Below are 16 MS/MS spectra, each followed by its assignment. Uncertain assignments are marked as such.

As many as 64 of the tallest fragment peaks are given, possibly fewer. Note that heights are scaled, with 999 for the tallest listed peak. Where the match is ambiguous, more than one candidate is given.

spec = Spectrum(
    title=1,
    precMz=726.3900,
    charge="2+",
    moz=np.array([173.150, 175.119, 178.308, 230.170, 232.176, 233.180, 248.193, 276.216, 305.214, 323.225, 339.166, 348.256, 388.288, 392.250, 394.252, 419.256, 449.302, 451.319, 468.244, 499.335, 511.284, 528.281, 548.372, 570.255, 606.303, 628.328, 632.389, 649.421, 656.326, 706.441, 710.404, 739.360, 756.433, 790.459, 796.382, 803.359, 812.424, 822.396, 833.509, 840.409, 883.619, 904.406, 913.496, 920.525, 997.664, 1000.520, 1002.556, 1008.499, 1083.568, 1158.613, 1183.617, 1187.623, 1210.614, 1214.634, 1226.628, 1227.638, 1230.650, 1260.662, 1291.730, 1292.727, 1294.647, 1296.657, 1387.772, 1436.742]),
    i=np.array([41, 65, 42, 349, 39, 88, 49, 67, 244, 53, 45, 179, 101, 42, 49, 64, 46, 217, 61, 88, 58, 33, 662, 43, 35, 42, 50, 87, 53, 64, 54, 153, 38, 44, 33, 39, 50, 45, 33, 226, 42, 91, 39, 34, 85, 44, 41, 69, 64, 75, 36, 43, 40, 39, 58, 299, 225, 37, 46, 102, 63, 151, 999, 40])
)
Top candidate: [TMTpro]-M[Oxidation]STM[Dioxidation]TPK[TMTpro], 90%
Mods: a TMTpro tag on the N-terminus, oxidation on M1, dioxidation on M4 and a TMTpro tag on K7
Precursor mass error: -0.2 ppm
Taxon: Mus musculus
What each peak is:
m/z 305.214: intact tag
m/z 451.319: y1
m/z 511.284: a2
m/z 548.372: y2
m/z 632.389: y3-NH3
m/z 649.421: y3
m/z 739.360: b4-CH4SO
m/z 803.359: b4
m/z 840.409: b5-CH4SO
m/z 904.406: b5
m/z 913.496: y5
m/z 1000.520: y6

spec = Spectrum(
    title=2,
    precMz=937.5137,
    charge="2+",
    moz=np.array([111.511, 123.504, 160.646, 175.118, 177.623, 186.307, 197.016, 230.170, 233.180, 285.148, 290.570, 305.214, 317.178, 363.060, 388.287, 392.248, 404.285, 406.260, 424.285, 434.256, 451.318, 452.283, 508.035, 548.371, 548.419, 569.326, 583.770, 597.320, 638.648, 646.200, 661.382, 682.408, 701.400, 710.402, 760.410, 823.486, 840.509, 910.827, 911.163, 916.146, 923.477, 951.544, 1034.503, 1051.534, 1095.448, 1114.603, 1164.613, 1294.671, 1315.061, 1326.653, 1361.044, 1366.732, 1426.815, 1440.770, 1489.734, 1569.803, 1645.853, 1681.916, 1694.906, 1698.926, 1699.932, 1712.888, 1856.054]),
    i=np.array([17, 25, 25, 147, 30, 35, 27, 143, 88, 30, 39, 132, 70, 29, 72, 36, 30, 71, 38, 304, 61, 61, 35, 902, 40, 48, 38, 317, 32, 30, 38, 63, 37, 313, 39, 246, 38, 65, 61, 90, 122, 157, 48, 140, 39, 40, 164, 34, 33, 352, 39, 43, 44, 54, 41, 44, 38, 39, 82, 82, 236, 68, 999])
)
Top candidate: [TMTpro]-EYLLQYN[Ammonia-loss]DPK[TMTpro], 75%; something else, 25%
What each peak is:
m/z 305.214: intact tag
m/z 406.260: a1
m/z 434.256: b1
m/z 451.318: y1
m/z 548.371: y2
m/z 569.326: a2
m/z 597.320: b2
m/z 682.408: a3
m/z 710.402: b3
m/z 760.410: y4
m/z 823.486: b4
m/z 923.477: y5
m/z 951.544: b5
m/z 1034.503: y6-NH3
m/z 1051.534: y6
m/z 1114.603: b6
m/z 1164.613: y7
m/z 1326.653: b8
m/z 1440.770: y9

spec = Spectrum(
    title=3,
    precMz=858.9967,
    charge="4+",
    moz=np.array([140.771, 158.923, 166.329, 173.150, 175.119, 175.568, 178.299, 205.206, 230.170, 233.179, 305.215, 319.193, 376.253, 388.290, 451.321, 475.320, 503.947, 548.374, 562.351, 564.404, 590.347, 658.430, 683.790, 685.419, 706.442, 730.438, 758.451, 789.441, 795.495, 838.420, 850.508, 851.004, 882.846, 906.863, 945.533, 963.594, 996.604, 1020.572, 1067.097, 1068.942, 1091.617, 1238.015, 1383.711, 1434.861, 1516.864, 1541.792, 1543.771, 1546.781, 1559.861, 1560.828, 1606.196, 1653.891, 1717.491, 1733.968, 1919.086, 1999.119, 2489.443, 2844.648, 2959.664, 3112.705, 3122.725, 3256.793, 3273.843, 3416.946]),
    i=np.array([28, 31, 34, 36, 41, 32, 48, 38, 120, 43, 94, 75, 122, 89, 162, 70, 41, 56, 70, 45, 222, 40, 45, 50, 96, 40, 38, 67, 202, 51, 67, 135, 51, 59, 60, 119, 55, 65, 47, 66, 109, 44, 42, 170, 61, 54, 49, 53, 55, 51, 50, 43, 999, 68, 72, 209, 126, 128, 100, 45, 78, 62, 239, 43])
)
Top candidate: [TMTpro]-AVN[Deamidated]QAGVGK[TMTpro]PSDLAGPVVAETRPGTK[TMTpro], 90%
Mods: a TMTpro tag on the N-terminus, deamidation on N3, a TMTpro tag on K9 and a TMTpro tag on K26
Precursor mass error: +0.6 ppm
Taxon: Mus musculus
What each peak is:
m/z 305.215: intact tag
m/z 376.253: b1
m/z 451.321: y1
m/z 475.320: b2
m/z 562.351: a3
m/z 590.347: b3
m/z 706.442: y4
m/z 758.451: y12++
m/z 789.441: b5
m/z 850.508: y14++
m/z 851.004: y14++ isotope
m/z 945.533: b7
m/z 963.594: y6
m/z 1434.861: b9
m/z 1733.968: b12
m/z 1999.119: y17

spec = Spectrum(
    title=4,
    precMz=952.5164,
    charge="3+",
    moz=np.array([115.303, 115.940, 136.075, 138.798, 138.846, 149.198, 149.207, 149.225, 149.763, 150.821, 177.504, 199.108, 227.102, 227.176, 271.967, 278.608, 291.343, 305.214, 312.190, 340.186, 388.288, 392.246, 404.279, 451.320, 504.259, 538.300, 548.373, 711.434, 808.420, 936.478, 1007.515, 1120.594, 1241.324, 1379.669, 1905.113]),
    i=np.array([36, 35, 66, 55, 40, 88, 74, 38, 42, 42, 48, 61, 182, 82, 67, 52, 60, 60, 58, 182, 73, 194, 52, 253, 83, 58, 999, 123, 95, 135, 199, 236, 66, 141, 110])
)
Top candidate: [TMTpro]-SPW[Trp->Kynurenin]EQAIGSDPELLEALYPK[TMTpro], 40%; something else, 60%
What each peak is:
m/z 136.075: Imm-Y
m/z 199.108: int. PE-CO
m/z 227.102: int. PE
m/z 227.176: int. LL
m/z 305.214: intact tag
m/z 340.186: int. PEL
m/z 392.246: b1
m/z 451.320: y1
m/z 548.373: y2
m/z 711.434: y3
m/z 808.420: b4
m/z 936.478: b5
m/z 1007.515: b6
m/z 1120.594: b7
m/z 1379.669: b10

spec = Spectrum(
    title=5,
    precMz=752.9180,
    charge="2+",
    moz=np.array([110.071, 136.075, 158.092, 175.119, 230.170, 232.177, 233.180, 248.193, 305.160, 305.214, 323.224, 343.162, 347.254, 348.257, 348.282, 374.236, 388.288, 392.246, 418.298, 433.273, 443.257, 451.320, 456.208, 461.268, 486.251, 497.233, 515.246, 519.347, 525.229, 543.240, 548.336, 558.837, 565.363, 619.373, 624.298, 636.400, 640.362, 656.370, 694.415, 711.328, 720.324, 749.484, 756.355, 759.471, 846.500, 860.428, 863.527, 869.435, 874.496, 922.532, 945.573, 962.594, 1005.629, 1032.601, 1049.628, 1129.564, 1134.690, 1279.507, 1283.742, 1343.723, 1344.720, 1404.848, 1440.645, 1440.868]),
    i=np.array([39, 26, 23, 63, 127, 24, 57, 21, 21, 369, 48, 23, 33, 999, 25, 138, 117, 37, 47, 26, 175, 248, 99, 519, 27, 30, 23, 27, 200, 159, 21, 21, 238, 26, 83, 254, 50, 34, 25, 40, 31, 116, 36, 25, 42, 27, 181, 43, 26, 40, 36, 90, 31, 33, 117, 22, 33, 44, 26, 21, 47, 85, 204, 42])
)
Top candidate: [+304.2071]-C[+47.9847]SVNLANK[+304.2071], 40%; something else, 60%
What each peak is:
m/z 305.214: intact tag
m/z 451.320: y1
m/z 456.208: b1
m/z 515.246: a2
m/z 525.229: b2-H2O
m/z 543.240: b2
m/z 548.336: y2-NH3
m/z 565.363: y2
m/z 619.373: y3-NH3
m/z 624.298: b3-H2O
m/z 636.400: y3
m/z 749.484: y4
m/z 756.355: b4
m/z 846.500: y5-NH3
m/z 863.527: y5
m/z 869.435: b5
m/z 945.573: y6-NH3
m/z 962.594: y6
m/z 1032.601: y7-NH3
m/z 1049.628: y7

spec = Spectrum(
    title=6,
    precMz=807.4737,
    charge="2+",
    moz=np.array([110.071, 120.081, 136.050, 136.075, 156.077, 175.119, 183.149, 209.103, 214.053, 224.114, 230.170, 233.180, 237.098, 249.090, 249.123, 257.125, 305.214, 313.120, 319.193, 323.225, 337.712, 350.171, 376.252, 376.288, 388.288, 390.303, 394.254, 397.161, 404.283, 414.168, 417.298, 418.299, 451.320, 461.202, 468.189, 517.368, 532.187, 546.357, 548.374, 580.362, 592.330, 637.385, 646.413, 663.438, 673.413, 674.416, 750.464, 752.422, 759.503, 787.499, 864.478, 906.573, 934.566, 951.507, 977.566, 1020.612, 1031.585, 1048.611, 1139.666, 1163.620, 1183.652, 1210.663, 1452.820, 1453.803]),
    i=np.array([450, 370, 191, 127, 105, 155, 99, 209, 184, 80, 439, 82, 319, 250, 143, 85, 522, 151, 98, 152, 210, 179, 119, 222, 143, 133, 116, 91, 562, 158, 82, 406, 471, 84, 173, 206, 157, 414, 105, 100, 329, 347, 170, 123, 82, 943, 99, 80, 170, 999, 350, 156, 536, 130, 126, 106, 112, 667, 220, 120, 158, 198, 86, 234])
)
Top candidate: [TMTpro]-VLEW[Dioxidation]IGEK[TMTpro], 90%
Mods: a TMTpro tag on the N-terminus, dioxidation on W4 and a TMTpro tag on K8
Precursor mass error: +0.4 ppm
Taxon: Mus musculus
What each peak is:
m/z 305.214: intact tag
m/z 376.288: a1
m/z 404.283: b1
m/z 451.320: y1
m/z 461.202: int. LEW[Dioxidation]
m/z 517.368: b2
m/z 580.362: y2
m/z 637.385: y3
m/z 646.413: b3
m/z 750.464: y4
m/z 864.478: b4
m/z 951.507: y5-NH3
m/z 977.566: b5
m/z 1163.620: b7
m/z 1210.663: y7

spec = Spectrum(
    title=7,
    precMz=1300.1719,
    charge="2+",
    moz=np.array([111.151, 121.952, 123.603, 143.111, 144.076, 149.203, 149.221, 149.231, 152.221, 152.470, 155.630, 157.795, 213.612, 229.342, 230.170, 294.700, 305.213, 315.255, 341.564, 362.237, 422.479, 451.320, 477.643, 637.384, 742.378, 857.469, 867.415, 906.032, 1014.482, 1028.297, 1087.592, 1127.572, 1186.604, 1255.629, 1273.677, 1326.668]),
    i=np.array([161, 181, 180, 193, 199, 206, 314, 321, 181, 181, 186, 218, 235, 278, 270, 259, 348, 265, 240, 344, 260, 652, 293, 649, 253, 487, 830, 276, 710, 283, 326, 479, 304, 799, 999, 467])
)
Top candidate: [TMTpro]-GGTW[Dioxidation]EFLQAPAFTGYGEK[TMTpro], 85%; something else, 15%
Mods: a TMTpro tag on the N-terminus, dioxidation on W4 and a TMTpro tag on K18
Precursor mass error: +1.6 ppm
Taxon: Mus musculus
What each peak is:
m/z 305.213: intact tag
m/z 362.237: b1
m/z 451.320: y1
m/z 637.384: y3
m/z 857.469: y5
m/z 867.415: b5
m/z 1014.482: b6
m/z 1127.572: b7
m/z 1255.629: b8
m/z 1273.677: y9
m/z 1326.668: b9

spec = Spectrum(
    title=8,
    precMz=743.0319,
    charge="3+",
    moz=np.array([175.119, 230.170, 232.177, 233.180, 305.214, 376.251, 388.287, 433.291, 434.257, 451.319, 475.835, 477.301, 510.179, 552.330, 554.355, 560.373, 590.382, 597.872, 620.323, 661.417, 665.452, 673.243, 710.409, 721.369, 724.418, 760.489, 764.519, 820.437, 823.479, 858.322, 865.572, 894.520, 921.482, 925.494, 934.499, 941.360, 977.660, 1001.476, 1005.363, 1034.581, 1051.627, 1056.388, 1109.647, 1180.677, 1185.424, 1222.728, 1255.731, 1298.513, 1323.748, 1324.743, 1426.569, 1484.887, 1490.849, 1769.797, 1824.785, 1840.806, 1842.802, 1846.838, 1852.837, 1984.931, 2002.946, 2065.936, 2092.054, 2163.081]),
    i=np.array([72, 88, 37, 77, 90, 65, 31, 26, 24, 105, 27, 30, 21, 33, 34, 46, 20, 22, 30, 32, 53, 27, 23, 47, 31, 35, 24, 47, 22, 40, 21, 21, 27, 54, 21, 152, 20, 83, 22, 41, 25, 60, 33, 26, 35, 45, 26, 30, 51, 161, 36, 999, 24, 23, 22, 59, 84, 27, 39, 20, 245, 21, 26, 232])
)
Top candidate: [+304.2071]-K[+304.2071]QLEDM[+15.9949]NAYC[+45.9877]GER, 85%; something else, 15%
Taxon: Mus musculus
What each peak is:
m/z 175.119: y1
m/z 305.214: intact tag
m/z 433.291: b2++
m/z 510.179: y4
m/z 554.355: b4++
m/z 673.243: y5
m/z 858.322: y7
m/z 865.572: b2
m/z 941.360: y8-CH4SO
m/z 1005.363: y8
m/z 1056.388: y9-CH4SO
m/z 1185.424: y10-CH4SO
m/z 1222.728: b5
m/z 1298.513: y11-CH4SO
m/z 1426.569: y12-CH4SO
m/z 1490.849: b8-CH4SO

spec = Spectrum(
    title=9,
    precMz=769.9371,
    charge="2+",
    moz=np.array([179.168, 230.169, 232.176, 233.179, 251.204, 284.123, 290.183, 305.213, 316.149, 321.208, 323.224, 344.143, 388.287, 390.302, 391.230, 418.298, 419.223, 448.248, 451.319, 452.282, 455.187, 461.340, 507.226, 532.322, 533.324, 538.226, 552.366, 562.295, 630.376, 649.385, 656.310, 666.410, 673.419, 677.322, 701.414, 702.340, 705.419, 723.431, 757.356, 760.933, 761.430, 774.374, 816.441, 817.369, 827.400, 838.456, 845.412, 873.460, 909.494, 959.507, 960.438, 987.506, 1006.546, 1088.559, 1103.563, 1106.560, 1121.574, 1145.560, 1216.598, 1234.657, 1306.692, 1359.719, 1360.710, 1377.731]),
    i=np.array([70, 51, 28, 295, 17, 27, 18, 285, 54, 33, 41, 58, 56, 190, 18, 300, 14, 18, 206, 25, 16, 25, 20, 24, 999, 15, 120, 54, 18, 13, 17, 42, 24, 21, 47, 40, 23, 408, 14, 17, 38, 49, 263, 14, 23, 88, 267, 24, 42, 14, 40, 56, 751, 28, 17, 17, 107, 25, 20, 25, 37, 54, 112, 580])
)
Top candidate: [TMTpro]-IDPAN[Deamidated]GNTK[TMTpro], 99%
Mods: a TMTpro tag on the N-terminus, deamidation on N5 and a TMTpro tag on K9
Precursor mass error: -0.0 ppm
What each peak is:
m/z 284.123: int. DPA
m/z 305.213: intact tag
m/z 390.302: a1
m/z 418.298: b1
m/z 451.319: y1
m/z 455.187: int. PAN[Deamidated]GN
m/z 533.324: b2
m/z 552.366: y2
m/z 630.376: b3
m/z 649.385: y3-NH3
m/z 666.410: y3
m/z 673.419: a4
m/z 701.414: b4
m/z 705.419: y4-H2O
m/z 723.431: y4
m/z 760.933: precursor-H2O++
m/z 816.441: b5
m/z 838.456: y5
m/z 873.460: b6
m/z 909.494: y6
m/z 959.507: a7
m/z 987.506: b7
m/z 1006.546: y7
m/z 1088.559: b8
m/z 1103.563: y8-H2O
m/z 1121.574: y8

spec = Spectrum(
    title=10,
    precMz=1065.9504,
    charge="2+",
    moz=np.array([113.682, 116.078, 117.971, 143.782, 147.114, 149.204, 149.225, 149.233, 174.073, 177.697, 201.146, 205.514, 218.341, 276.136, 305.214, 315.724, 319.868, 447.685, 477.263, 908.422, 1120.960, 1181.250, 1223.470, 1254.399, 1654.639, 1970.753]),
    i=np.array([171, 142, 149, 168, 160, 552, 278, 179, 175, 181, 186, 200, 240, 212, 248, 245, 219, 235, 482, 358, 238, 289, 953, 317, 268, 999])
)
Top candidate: no reliable match

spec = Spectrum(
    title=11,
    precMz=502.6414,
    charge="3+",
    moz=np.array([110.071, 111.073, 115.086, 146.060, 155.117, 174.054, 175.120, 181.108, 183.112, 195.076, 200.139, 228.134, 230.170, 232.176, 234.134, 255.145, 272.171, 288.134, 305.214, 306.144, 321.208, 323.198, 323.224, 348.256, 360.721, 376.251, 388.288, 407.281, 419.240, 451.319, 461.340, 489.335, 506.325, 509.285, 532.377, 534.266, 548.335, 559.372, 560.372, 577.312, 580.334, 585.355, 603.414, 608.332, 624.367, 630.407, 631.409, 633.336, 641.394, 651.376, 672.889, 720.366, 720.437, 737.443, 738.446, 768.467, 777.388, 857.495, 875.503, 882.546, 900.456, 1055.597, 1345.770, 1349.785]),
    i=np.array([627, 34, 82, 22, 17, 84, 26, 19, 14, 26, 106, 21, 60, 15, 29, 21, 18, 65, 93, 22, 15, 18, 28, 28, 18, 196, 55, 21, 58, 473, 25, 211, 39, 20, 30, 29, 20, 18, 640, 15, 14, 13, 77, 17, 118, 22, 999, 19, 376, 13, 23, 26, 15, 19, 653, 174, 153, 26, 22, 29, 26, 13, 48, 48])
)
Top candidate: [TMTpro]-ALAAHPW[Trp->Kynurenin]K[TMTpro], 90%
Mods: a TMTpro tag on the N-terminus, oxidation to kynurenine on W7 and a TMTpro tag on K8
Precursor mass error: +0.8 ppm
What each peak is:
m/z 110.071: Imm-H
m/z 111.073: Imm-H isotope
m/z 288.134: int. PW[Trp->Kynurenin]
m/z 305.214: intact tag
m/z 348.256: a1
m/z 376.251: b1
m/z 451.319: y1
m/z 461.340: a2
m/z 489.335: b2
m/z 532.377: a3
m/z 560.372: b3
m/z 603.414: a4
m/z 624.367: y2-NH3
m/z 631.409: b4
m/z 641.394: y2
m/z 720.437: y3-H2O
m/z 738.446: y3
m/z 768.467: b5
m/z 857.495: y4-H2O
m/z 875.503: y4
m/z 1055.597: b7

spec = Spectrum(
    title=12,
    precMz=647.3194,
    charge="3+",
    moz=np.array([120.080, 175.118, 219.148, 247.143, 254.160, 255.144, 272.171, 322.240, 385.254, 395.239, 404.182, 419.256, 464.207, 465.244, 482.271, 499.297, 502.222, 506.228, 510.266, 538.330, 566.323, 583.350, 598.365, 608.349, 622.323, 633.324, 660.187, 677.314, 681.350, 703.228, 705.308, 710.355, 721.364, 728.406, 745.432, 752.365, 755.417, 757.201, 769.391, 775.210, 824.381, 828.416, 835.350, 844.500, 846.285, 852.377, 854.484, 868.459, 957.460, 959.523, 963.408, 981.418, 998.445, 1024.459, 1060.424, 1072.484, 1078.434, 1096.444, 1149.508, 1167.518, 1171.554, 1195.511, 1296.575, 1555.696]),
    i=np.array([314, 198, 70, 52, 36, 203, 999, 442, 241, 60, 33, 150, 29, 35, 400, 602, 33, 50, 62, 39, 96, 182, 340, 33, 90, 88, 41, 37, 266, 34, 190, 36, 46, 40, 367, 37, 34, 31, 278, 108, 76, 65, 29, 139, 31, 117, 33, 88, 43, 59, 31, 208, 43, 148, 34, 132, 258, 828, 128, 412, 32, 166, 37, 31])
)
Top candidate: [TMTpro]-NFDFEDVFVNIPR with an aluminium ion in place of three protons (+23.958 Da) (unlocalised), 90%
Taxon: Mus musculus
What each peak is:
m/z 120.080: Imm-F
m/z 175.118: y1
m/z 219.148: int. VF-CO
m/z 247.143: int. VF
m/z 254.160: y2-H2O
m/z 255.144: y2-NH3
m/z 272.171: y2
m/z 385.254: y3
m/z 419.256: b1
m/z 482.271: y4-NH3
m/z 499.297: y4
m/z 538.330: a2
m/z 566.323: b2
m/z 598.365: y5
m/z 681.350: b3
m/z 728.406: y6-NH3
m/z 745.432: y6
m/z 828.416: b4
m/z 844.500: y7
m/z 959.523: y8
m/z 963.408: b5-H2O
m/z 981.418: b5
m/z 1078.434: b6-H2O
m/z 1096.444: b6
m/z 1167.518: a7
m/z 1195.511: b7
m/z 1555.696: b10

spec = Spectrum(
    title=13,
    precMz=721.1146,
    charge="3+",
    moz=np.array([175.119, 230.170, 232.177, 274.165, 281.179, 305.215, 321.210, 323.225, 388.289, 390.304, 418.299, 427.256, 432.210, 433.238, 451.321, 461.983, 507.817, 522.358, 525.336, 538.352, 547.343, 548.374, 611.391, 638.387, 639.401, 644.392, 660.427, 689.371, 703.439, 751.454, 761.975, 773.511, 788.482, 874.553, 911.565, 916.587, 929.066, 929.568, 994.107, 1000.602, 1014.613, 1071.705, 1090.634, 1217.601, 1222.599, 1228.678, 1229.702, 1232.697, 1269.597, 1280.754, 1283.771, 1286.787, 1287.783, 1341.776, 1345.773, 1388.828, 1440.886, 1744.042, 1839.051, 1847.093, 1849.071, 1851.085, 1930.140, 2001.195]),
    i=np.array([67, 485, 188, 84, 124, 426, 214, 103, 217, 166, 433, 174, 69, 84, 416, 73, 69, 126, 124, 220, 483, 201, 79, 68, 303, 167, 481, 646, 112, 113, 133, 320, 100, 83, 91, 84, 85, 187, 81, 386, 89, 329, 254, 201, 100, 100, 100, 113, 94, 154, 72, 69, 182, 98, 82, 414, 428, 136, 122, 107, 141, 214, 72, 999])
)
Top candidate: [TMTpro]-LEIITTDK[TMTpro]TSK[TMTpro], 99%
Mods: a TMTpro tag on the N-terminus, a TMTpro tag on K8 and a TMTpro tag on K11
Precursor mass error: +1.5 ppm
Taxon: Mus musculus
What each peak is:
m/z 305.215: intact tag
m/z 390.304: a1
m/z 418.299: b1
m/z 451.321: y1
m/z 538.352: y2
m/z 547.343: b2
m/z 639.401: y3
m/z 644.392: y6++
m/z 660.427: b3
m/z 751.454: y8++
m/z 761.975: b8++
m/z 773.511: b4
m/z 874.553: b5
m/z 1071.705: y4
m/z 1090.634: b7
m/z 1287.783: y6
m/z 1388.828: y7
m/z 1744.042: y10

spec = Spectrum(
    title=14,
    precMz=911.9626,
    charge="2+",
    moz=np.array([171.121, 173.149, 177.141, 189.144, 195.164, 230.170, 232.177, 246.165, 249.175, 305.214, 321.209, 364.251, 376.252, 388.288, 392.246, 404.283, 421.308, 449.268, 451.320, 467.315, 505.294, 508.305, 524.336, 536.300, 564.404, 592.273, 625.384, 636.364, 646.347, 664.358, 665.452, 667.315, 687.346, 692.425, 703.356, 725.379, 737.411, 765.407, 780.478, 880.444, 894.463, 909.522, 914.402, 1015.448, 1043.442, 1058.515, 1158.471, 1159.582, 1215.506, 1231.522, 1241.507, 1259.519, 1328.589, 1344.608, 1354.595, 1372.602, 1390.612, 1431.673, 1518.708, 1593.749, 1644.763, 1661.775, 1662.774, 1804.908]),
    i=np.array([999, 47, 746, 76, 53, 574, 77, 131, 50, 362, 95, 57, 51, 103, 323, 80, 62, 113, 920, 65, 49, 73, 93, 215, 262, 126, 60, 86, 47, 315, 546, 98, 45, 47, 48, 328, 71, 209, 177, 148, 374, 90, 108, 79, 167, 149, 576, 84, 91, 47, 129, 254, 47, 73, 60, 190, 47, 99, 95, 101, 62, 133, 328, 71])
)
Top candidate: [+304.2071]-SGSQTC[+45.9877]EDTLK[+304.2071], 90%
Taxon: Mus musculus
What each peak is:
m/z 305.214: intact tag
m/z 364.251: a1
m/z 392.246: b1
m/z 449.268: b2
m/z 451.320: y1
m/z 508.305: a3
m/z 536.300: b3
m/z 564.404: y2
m/z 636.364: a4
m/z 646.347: b4-H2O
m/z 664.358: b4
m/z 665.452: y3
m/z 737.411: a5
m/z 765.407: b5
m/z 780.478: y4
m/z 909.522: y5
m/z 914.402: b6
m/z 1015.448: a7
m/z 1043.442: b7
m/z 1058.515: y6
m/z 1158.471: b8
m/z 1231.522: a9
m/z 1241.507: b9-H2O
m/z 1259.519: b9
m/z 1344.608: a10
m/z 1354.595: b10-H2O
m/z 1372.602: b10
m/z 1431.673: y10

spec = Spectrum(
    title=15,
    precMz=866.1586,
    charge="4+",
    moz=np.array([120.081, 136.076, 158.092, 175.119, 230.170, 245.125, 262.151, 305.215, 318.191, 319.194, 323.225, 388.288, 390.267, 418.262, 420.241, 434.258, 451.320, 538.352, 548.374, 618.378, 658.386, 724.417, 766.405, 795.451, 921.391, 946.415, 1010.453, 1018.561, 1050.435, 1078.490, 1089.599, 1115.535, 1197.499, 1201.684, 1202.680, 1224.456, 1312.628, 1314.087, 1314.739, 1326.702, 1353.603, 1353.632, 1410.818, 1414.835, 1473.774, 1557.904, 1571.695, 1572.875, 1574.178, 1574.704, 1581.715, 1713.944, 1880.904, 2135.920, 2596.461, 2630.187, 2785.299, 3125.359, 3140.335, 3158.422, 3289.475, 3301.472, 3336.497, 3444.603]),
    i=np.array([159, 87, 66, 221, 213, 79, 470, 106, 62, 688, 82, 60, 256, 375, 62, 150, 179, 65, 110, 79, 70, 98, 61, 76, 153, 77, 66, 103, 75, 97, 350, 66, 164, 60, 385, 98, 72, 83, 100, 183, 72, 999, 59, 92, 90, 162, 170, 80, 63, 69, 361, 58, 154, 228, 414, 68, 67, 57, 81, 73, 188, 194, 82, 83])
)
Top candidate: [TMTpro]-ESK[TMTpro]EEDFYEDLDRFEEN[Deamidated]GTQESR, 80%; something else, 20%
What each peak is:
m/z 120.081: Imm-F
m/z 136.076: Imm-Y
m/z 158.092: y1-NH3
m/z 175.119: y1
m/z 245.125: y2-NH3
m/z 262.151: y2
m/z 305.215: intact tag
m/z 434.258: b1
m/z 921.391: y8
m/z 1050.435: y9
m/z 1197.499: y10
m/z 1326.702: b6
m/z 1353.603: y11
m/z 1473.774: b7
m/z 1581.715: y13
m/z 1880.904: b10
m/z 2135.920: y17
m/z 2785.299: b17

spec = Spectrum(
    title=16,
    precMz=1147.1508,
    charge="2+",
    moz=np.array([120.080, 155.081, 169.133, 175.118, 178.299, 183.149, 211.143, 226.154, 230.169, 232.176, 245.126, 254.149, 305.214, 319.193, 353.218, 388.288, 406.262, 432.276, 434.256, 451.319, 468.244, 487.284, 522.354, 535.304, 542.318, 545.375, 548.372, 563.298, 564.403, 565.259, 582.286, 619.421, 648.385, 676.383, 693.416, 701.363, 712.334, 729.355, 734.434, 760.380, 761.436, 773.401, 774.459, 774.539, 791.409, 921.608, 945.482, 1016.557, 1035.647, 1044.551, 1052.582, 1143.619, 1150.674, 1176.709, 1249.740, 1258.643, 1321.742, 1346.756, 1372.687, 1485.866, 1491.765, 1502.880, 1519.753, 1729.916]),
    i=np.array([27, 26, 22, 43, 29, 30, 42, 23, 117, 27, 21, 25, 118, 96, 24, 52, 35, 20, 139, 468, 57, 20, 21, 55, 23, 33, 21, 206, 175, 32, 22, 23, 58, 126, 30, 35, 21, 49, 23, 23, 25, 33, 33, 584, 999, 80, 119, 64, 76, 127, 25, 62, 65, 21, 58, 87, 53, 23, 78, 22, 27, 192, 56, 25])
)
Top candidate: [TMTpro]-EELDPGVVDNFPLLK[TMTpro], 99%
Mods: a TMTpro tag on the N-terminus and a TMTpro tag on K15
Precursor mass error: +0.3 ppm
Taxon: Mus musculus
What each peak is:
m/z 120.080: Imm-F
m/z 155.081: int. PG
m/z 183.149: int. PL-CO
m/z 211.143: int. PL
m/z 245.126: int. FP
m/z 254.149: int. PGV
m/z 305.214: intact tag
m/z 353.218: int. PGVV
m/z 406.262: a1
m/z 434.256: b1
m/z 451.319: y1
m/z 468.244: int. PGVVD
m/z 535.304: a2
m/z 563.298: b2
m/z 564.403: y2
m/z 582.286: int. PGVVDN
m/z 648.385: a3
m/z 676.383: b3
m/z 773.401: b4-H2O
m/z 774.539: y4
m/z 791.409: b4
m/z 921.608: y5
m/z 945.482: b6
m/z 1016.557: a7
m/z 1035.647: y6
m/z 1044.551: b7
m/z 1143.619: b8
m/z 1150.674: y7
m/z 1249.740: y8
m/z 1258.643: b9
m/z 1372.687: b10
m/z 1485.866: y11-NH3
m/z 1491.765: a11
m/z 1502.880: y11
m/z 1519.753: b11

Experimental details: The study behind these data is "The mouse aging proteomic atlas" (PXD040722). The sample is from Mus musculus. Digestion of the proteins employed trypsin. MS/MS acquired on Orbitrap Fusion Lumos.